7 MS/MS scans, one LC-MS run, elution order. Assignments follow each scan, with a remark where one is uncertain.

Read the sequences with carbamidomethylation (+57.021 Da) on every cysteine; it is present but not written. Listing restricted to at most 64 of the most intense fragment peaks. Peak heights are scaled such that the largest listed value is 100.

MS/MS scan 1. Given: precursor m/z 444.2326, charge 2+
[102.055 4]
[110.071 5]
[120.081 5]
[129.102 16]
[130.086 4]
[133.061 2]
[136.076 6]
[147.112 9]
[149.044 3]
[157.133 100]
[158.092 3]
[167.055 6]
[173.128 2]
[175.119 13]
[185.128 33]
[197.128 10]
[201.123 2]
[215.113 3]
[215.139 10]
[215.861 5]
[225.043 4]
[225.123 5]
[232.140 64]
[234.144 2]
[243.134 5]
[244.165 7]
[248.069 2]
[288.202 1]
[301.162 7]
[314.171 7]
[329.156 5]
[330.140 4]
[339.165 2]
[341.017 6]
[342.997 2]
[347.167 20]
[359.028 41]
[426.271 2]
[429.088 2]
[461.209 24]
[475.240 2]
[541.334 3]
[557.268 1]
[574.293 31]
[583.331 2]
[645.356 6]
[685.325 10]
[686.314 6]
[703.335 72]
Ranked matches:
1) AIELNN(+0.98)GR, probability 99%
Modifications: deamidation on N6
Calculated monoisotopic mass: 886.4508 Da
Bond coverage: 6 of 7
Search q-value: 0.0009
Order taken from the database: A1-I2
Annotated peaks:
[102.055 4] immonium E
[110.071 5] ?
[120.081 5] ?
[129.102 16] ?
[130.086 4] ?
[133.061 2] ?
[136.076 6] ?
[147.112 9] ?
[149.044 3] ?
[157.133 100] a2
[158.092 3] y1-NH3
[167.055 6] ?
[173.128 2] ?
[175.119 13] y1
[185.128 33] b2
[197.128 10] ?
[201.123 2] ?
[215.113 3] y2-NH3
[215.139 10] int IE-CO
[215.861 5] ?
[225.043 4] ?
[225.123 5] int IE-H2O
[232.140 64] y2
[234.144 2] ?
[243.134 5] int IE
[244.165 7] ?
[248.069 2] ?
[288.202 1] ?
[301.162 7] ?
[314.171 7] b3
[329.156 5] y3-H2O
[330.140 4] y3-NH3
[339.165 2] ?
[341.017 6] ?
[342.997 2] ?
[347.167 20] y3
[359.028 41] ?
[426.271 2] ?
[429.088 2] ?
[461.209 24] y4
[475.240 2] ?
[541.334 3] ?
[557.268 1] y5-NH3
[574.293 31] y5
[583.331 2] ?
[645.356 6] ?
[685.325 10] y6-H2O
[686.314 6] y6-NH3
[703.335 72] y6

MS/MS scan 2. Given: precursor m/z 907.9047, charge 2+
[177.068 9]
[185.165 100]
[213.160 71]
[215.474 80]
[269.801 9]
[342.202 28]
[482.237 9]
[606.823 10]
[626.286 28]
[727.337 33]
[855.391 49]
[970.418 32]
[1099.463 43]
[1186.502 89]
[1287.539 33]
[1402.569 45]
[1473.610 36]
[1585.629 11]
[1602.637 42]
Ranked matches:
1) VLEAHGEWNEKYSSK with a calcium ion in place of two protons (+37.947 Da); the site is not settled, probability 40%
2) other, probability 60%
Annotated peaks:
[177.068 9] ?
[185.165 100] a2
[213.160 71] b2
[215.474 80] ?
[269.801 9] ?
[342.202 28] b3
[482.237 9] ?
[606.823 10] ?
[626.286 28] ?
[727.337 33] ?
[855.391 49] ?
[970.418 32] ?
[1099.463 43] ?
[1186.502 89] ?
[1287.539 33] ?
[1402.569 45] y11
[1473.610 36] y12
[1585.629 11] y13-NH3
[1602.637 42] y13

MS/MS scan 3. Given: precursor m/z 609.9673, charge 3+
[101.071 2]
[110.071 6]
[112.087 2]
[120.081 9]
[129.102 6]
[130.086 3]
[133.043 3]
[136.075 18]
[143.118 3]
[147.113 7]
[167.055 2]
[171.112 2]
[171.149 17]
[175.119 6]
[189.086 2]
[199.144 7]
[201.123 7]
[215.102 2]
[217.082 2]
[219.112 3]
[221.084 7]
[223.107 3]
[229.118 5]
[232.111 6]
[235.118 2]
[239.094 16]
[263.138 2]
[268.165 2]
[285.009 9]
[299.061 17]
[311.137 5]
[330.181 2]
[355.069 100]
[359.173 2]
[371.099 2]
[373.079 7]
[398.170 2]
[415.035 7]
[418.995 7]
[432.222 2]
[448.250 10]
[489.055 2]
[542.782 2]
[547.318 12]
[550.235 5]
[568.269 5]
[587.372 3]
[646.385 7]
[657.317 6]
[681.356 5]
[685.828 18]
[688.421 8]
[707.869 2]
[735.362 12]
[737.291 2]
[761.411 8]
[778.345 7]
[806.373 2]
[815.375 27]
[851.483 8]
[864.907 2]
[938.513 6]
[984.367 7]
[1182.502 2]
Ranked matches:
1) VVCVGGGDTSIDVVSVSR plus a sodium ion in place of a proton (+21.982 Da), site not determined, probability 90%
Annotated peaks:
[101.071 2] ?
[110.071 6] ?
[112.087 2] immonium R-NH3
[120.081 9] ?
[129.102 6] ?
[130.086 3] ?
[133.043 3] immonium C(cam)
[136.075 18] ?
[143.118 3] ?
[147.113 7] ?
[167.055 2] ?
[171.112 2] ?
[171.149 17] a2
[175.119 6] y1
[189.086 2] ?
[199.144 7] b2
[201.123 7] ?
[215.102 2] ?
[217.082 2] ?
[219.112 3] ?
[221.084 7] ?
[223.107 3] ?
[229.118 5] ?
[232.111 6] ?
[235.118 2] ?
[239.094 16] ?
[263.138 2] ?
[268.165 2] ?
[285.009 9] ?
[299.061 17] ?
[311.137 5] ?
[330.181 2] ?
[355.069 100] ?
[359.173 2] b3
[371.099 2] ?
[373.079 7] ?
[398.170 2] ?
[415.035 7] ?
[418.995 7] ?
[432.222 2] ?
[448.250 10] y4
[489.055 2] ?
[542.782 2] ?
[547.318 12] y5
[550.235 5] ?
[568.269 5] ?
[587.372 3] ?
[646.385 7] y6
[657.317 6] y13++
[681.356 5] ?
[685.828 18] y14++
[688.421 8] ?
[707.869 2] ?
[735.362 12] y15++
[737.291 2] ?
[761.411 8] y7
[778.345 7] ?
[806.373 2] y16-H2O++
[815.375 27] y16++
[851.483 8] ?
[864.907 2] y17++
[938.513 6] ?
[984.367 7] ?
[1182.502 2] b12

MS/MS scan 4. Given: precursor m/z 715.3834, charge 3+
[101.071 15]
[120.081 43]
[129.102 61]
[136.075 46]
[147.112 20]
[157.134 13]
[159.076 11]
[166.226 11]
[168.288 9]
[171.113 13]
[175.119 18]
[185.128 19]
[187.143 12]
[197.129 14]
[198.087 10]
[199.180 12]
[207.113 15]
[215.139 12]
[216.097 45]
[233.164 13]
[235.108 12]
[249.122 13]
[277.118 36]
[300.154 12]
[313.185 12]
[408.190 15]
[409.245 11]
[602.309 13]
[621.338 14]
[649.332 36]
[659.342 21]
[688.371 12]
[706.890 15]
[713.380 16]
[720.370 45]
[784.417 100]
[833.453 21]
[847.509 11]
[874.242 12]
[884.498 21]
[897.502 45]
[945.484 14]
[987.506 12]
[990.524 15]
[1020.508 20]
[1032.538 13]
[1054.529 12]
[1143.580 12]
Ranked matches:
1) KEQVN(+0.98)LAISQAQLALQM(+15.99)NK, probability 65%
2) KEQ(+0.98)VNLAISQAQLALQM(+15.99)NK, probability 30%
Annotated peaks (best match):
[101.071 15] immonium Q
[120.081 43] ?
[129.102 61] y1-H2O
[136.075 46] ?
[147.112 20] y1
[157.134 13] ?
[159.076 11] ?
[166.226 11] ?
[168.288 9] ?
[171.113 13] ?
[175.119 18] ?
[185.128 19] ?
[187.143 12] ?
[197.129 14] ?
[198.087 10] ?
[199.180 12] ?
[207.113 15] ?
[215.139 12] ?
[216.097 45] ?
[233.164 13] ?
[235.108 12] ?
[249.122 13] ?
[277.118 36] ?
[300.154 12] int N(+0.98)LA
[313.185 12] int AQL
[408.190 15] y3
[409.245 11] ?
[602.309 13] ?
[621.338 14] ?
[649.332 36] y5
[659.342 21] ?
[688.371 12] ?
[706.890 15] ?
[713.380 16] b6
[720.370 45] y6
[784.417 100] b7
[833.453 21] y7
[847.509 11] ?
[874.242 12] ?
[884.498 21] ?
[897.502 45] b8
[945.484 14] ?
[987.506 12] ?
[990.524 15] ?
[1020.508 20] ?
[1032.538 13] ?
[1054.529 12] ?
[1143.580 12] y10-NH3

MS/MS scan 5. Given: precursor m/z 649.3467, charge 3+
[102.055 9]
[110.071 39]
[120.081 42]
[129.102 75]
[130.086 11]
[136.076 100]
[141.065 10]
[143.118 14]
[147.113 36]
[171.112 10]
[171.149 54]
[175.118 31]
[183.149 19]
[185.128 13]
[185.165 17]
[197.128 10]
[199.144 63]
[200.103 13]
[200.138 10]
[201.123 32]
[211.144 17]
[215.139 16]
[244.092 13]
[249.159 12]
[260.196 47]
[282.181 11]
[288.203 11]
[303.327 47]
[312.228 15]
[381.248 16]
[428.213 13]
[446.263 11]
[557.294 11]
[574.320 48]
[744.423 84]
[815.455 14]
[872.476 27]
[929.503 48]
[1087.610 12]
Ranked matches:
1) VVLSIAGSDSSGGAGIQADLK selected as M+1, probability 99%
Modifications: none
Calculated monoisotopic mass: 1944.0164 Da
Bond coverage: 10 of 20
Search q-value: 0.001
Order taken from the database: S4-S10, S11-G12, G15-I16, A18-D19
Annotated peaks:
[102.055 9] ?
[110.071 39] ?
[120.081 42] ?
[129.102 75] y1-H2O
[130.086 11] y1-NH3
[136.076 100] ?
[141.065 10] ?
[143.118 14] int GI-CO
[147.113 36] y1
[171.112 10] int GI
[171.149 54] a2
[175.118 31] ?
[183.149 19] ?
[185.128 13] int IA
[185.165 17] ?
[197.128 10] ?
[199.144 63] b2
[200.103 13] int QA
[200.138 10] ?
[201.123 32] int LS
[211.144 17] ?
[215.139 16] ?
[244.092 13] ?
[249.159 12] ?
[260.196 47] y2
[282.181 11] ?
[288.203 11] ?
[303.327 47] ?
[312.228 15] b3
[381.248 16] b4-H2O
[428.213 13] int IQAD
[446.263 11] y4
[557.294 11] y5-NH3
[574.320 48] y5
[744.423 84] y7
[815.455 14] y8
[872.476 27] y9
[929.503 48] b10
[1087.610 12] ?

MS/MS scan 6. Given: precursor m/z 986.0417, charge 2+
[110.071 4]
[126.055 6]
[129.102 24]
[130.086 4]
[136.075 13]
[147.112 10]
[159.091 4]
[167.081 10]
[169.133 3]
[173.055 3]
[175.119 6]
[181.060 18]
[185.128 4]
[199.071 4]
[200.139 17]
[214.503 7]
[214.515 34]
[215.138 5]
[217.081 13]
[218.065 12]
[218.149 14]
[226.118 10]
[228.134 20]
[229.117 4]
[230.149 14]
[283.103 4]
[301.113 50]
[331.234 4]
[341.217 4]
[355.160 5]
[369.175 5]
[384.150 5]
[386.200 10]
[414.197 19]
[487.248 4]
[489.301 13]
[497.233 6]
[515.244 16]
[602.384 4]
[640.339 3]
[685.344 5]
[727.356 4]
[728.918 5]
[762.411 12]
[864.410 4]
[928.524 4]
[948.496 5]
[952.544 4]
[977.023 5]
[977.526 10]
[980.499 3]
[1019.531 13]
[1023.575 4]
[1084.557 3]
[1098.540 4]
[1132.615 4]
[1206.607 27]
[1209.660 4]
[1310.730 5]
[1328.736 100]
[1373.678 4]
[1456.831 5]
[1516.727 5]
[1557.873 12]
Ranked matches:
1) N(+0.98)GQITKPVIAWCIGTIAK, probability 99%
Modifications: deamidation on N1
Calculated monoisotopic mass: 1970.0659 Da
Bond coverage: 15 of 17
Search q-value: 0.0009
Order taken from the database: P7-V8, G14-T15
Annotated peaks:
[110.071 4] ?
[126.055 6] ?
[129.102 24] y1-H2O
[130.086 4] y1-NH3
[136.075 13] ?
[147.112 10] y1
[159.091 4] immonium W
[167.081 10] ?
[169.133 3] ?
[173.055 3] b2
[175.119 6] ?
[181.060 18] ?
[185.128 4] int IA
[199.071 4] ?
[200.139 17] y2-H2O
[214.503 7] ?
[214.515 34] ?
[215.138 5] int IT
[217.081 13] ?
[218.065 12] ?
[218.149 14] y2
[226.118 10] ?
[228.134 20] ?
[229.117 4] ?
[230.149 14] int TK
[283.103 4] b3-H2O
[301.113 50] b3
[331.234 4] y3
[341.217 4] ?
[355.160 5] ?
[369.175 5] ?
[384.150 5] ?
[386.200 10] a4
[414.197 19] b4
[487.248 4] a5
[489.301 13] y5
[497.233 6] b5-H2O
[515.244 16] b5
[602.384 4] y6
[640.339 3] ?
[685.344 5] b12++
[727.356 4] int PVIAWC
[728.918 5] y13++
[762.411 12] y7
[864.410 4] ?
[928.524 4] y17++
[948.496 5] y8
[952.544 4] b9
[977.023 5] precursor-H2O++
[977.526 10] precursor-NH3++
[980.499 3] ?
[1019.531 13] y9
[1023.575 4] b10
[1084.557 3] ?
[1098.540 4] ?
[1132.615 4] y10
[1206.607 27] ?
[1209.660 4] b11
[1310.730 5] y12-H2O
[1328.736 100] y12
[1373.678 4] ?
[1456.831 5] y13
[1516.727 5] ?
[1557.873 12] y14

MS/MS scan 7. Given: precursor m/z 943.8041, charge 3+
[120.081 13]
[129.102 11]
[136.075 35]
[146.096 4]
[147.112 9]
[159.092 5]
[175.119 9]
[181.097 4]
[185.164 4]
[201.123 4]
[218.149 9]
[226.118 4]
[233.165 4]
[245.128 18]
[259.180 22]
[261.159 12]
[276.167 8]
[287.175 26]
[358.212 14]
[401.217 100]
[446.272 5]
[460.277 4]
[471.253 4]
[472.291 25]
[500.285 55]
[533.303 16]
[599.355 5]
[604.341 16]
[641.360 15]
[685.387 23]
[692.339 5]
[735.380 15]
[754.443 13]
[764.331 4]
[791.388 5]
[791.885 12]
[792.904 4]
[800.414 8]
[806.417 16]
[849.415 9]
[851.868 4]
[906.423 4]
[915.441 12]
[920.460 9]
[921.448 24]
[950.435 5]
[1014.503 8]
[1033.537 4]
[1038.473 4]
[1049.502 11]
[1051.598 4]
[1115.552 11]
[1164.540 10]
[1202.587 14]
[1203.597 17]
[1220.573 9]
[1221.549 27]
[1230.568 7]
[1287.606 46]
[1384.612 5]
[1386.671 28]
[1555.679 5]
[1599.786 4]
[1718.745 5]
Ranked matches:
1) LAISQAAVPFIYGNYGDQN(+0.98)AMASGITR, probability 80%
2) LAISQAAVPFIYGNYGDQN(+0.98)AMASGLTR, probability 15%
Annotated peaks (best match):
[120.081 13] immonium F
[129.102 11] ?
[136.075 35] immonium Y
[146.096 4] ?
[147.112 9] ?
[159.092 5] ?
[175.119 9] y1
[181.097 4] ?
[185.164 4] ?
[201.123 4] ?
[218.149 9] ?
[226.118 4] ?
[233.165 4] ?
[245.128 18] ?
[259.180 22] ?
[261.159 12] ?
[276.167 8] y2
[287.175 26] ?
[358.212 14] int PFI
[401.217 100] ?
[446.272 5] y4
[460.277 4] ?
[471.253 4] ?
[472.291 25] ?
[500.285 55] ?
[533.303 16] y5
[599.355 5] ?
[604.341 16] y6
[641.360 15] ?
[685.387 23] ?
[692.339 5] int PFIYGN
[735.380 15] y7
[754.443 13] b8
[764.331 4] ?
[791.388 5] ?
[791.885 12] ?
[792.904 4] ?
[800.414 8] ?
[806.417 16] y8
[849.415 9] ?
[851.868 4] ?
[906.423 4] ?
[915.441 12] ?
[920.460 9] ?
[921.448 24] y9
[950.435 5] ?
[1014.503 8] ?
[1033.537 4] ?
[1038.473 4] y19++
[1049.502 11] y10
[1051.598 4] ?
[1115.552 11] ?
[1164.540 10] y11
[1202.587 14] ?
[1203.597 17] ?
[1220.573 9] ?
[1221.549 27] y12
[1230.568 7] ?
[1287.606 46] ?
[1384.612 5] y13
[1386.671 28] ?
[1555.679 5] y15
[1599.786 4] ?
[1718.745 5] y16

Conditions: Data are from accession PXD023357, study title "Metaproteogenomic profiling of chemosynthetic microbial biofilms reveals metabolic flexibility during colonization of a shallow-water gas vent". Metaproteogenomic study of filamentous chemosynthetic microbial biofilms at a shallow-water CO2/H2S gas vent, comparing a young biofilm (grown 4 days on glass slides) with an established filament community on rocks. One sample of each stage was analysed by label-free metaproteomics, with metagenomes used for protein identification. Recorded for this sample: organism: microbial mat metagenome (Epsilon- and Gammaproteobacteria); material: filamentous microbial biofilm; setting: shallow-water marine gas vent, about 3 m depth; extract: total protein, Laemmli buffer and urea, in-gel trypsin digest; method: label-free nanoLC-MS/MS, C18, Q Exactive HF, data-dependent acquisition. Proteolysis was carried out with trypsin.